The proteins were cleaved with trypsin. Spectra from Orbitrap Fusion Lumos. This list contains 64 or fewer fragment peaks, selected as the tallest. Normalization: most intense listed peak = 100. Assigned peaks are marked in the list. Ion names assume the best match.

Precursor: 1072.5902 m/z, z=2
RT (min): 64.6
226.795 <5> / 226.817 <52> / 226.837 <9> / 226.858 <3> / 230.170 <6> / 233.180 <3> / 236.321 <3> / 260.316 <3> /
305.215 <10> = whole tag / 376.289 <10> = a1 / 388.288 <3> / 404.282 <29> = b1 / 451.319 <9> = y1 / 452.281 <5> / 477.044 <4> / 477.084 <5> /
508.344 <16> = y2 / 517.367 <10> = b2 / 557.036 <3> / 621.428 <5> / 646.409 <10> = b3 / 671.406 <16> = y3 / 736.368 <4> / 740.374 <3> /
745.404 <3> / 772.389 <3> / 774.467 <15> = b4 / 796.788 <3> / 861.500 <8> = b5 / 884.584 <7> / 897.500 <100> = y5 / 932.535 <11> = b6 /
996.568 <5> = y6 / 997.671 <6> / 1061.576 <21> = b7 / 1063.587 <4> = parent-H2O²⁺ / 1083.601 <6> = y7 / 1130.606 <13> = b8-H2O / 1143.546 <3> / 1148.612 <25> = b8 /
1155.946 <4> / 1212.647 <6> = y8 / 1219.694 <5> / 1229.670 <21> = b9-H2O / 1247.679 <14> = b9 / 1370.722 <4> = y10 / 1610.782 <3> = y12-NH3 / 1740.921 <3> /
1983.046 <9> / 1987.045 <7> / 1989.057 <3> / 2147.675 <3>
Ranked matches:
- [+304.2071]-VLEQSAESVPEYGK[+304.2071], probability 99%
Theoretical neutral mass: 2143.1658 Da
Mass error: +0.0 ppm
Bonds covered: 12 of 13
Precursor neutral mass: 2143.166 Da